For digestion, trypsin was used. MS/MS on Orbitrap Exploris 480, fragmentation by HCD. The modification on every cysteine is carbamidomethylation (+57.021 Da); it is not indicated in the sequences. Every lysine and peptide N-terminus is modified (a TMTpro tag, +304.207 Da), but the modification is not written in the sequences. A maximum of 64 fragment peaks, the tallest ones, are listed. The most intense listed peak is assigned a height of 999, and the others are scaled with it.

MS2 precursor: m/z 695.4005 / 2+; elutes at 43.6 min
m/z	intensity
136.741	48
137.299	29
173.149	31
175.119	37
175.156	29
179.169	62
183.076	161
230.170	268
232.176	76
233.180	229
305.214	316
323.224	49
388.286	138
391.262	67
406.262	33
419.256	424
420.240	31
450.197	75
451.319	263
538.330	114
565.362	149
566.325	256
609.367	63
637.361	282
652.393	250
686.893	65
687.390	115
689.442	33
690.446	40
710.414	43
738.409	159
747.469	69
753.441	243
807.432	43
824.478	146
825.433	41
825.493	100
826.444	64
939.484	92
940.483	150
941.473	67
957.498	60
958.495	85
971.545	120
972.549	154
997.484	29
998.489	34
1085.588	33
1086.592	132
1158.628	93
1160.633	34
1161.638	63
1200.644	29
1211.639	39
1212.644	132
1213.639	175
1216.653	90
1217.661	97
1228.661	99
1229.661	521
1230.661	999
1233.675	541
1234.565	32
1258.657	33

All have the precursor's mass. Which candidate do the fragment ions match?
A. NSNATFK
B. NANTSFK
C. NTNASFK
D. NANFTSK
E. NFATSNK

Answer: E
A count of matched b and y ions gives 4 for A, 4 for B, 4 for C, 4 for D and 12 for E.

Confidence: 0.99
Annotated peaks: 451.32 y1 +K, 565.36 y2 +N, 652.39 y3 +S, 753.44 y4 +T, 824.48 y5 +A, 971.55 y6 +F, 419.26 b1 +N, 566.33 b2 +F, 637.36 b3 +A, 738.41 b4 +T, 825.43 b5 +S, 939.48 b6 +N, 807.43 b5-H2O, 391.26 a1, 538.33 a2, 609.37 a3, 710.41 a4, 686.89 precursor-NH3 2+, 305.21 cleaved tag